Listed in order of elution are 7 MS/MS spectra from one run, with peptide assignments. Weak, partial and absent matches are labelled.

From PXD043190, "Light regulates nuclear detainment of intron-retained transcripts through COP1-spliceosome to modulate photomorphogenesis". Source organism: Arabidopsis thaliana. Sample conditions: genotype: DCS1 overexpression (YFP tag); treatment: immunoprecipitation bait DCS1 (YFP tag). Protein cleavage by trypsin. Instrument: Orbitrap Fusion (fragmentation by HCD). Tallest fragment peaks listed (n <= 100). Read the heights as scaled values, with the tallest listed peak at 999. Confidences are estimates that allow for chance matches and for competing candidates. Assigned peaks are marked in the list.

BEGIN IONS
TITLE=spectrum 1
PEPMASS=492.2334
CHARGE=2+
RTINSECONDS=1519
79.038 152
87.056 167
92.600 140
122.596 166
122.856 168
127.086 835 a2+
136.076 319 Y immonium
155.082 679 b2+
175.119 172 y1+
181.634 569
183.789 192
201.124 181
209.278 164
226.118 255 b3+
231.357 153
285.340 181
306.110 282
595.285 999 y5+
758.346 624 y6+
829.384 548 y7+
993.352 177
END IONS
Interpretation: GPAYGEAYR
Posterior probability: 75%
Also possible: -

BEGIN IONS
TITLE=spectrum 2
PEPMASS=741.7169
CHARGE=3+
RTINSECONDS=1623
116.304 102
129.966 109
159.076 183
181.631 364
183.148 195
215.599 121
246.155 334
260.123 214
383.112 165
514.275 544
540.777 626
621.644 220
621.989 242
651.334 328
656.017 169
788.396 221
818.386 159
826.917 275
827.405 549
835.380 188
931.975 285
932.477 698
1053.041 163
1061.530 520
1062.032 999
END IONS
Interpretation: unidentified

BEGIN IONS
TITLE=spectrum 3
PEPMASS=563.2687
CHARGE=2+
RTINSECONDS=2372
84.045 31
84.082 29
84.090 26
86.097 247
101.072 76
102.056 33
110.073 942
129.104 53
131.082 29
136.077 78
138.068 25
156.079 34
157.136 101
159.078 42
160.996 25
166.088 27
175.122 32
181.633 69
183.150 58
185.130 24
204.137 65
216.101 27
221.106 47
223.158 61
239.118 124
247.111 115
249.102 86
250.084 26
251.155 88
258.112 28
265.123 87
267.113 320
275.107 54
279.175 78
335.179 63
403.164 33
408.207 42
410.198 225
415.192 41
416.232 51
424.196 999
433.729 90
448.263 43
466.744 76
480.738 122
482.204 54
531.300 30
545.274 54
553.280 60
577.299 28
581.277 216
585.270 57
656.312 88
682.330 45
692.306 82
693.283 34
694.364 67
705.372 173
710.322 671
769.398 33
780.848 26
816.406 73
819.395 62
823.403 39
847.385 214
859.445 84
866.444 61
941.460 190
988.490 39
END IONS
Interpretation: not identified

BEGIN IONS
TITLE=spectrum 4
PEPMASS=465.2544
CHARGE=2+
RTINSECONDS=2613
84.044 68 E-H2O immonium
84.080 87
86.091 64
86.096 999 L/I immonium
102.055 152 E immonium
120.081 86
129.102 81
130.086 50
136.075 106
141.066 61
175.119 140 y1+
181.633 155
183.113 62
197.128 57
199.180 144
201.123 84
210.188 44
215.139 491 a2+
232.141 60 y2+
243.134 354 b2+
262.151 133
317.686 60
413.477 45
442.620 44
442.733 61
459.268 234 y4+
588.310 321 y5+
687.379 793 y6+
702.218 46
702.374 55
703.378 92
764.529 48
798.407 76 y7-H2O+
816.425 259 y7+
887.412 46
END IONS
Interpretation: LEVENLGR
Posterior probability: 95%
Also possible: -
Intensity explained: 70%

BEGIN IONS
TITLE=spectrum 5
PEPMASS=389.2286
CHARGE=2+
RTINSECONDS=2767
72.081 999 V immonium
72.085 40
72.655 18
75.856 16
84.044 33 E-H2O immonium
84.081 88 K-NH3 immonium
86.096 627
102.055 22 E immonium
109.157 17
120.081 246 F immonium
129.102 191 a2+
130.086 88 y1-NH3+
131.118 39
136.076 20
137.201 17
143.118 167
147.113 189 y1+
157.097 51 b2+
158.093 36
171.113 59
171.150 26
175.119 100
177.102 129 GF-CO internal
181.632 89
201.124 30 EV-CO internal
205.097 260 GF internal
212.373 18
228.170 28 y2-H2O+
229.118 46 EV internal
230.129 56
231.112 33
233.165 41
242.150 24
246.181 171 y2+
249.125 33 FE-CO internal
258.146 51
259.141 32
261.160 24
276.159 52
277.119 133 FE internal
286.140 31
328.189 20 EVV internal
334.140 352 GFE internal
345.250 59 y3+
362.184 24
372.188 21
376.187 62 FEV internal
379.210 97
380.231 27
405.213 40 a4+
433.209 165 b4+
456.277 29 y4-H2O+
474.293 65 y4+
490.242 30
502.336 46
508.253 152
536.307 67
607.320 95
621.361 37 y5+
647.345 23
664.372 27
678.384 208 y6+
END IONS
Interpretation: VGFEVVK
Posterior probability: 95%
Also possible: -
Intensity explained: 63%

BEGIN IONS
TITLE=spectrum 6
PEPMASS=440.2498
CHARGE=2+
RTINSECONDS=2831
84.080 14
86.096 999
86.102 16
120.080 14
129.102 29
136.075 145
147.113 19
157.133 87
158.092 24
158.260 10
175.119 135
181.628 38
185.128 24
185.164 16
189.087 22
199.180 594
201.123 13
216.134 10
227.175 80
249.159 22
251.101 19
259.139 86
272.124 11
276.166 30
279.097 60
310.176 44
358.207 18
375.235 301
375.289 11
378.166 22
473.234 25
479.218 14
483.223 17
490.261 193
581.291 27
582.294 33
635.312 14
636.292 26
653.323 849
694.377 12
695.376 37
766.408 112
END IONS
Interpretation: no peptide assigned

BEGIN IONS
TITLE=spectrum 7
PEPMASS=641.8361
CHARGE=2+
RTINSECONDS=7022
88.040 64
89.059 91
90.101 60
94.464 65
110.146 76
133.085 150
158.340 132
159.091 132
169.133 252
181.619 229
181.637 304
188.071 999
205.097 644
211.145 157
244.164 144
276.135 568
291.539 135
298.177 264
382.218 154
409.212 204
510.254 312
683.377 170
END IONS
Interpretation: not identified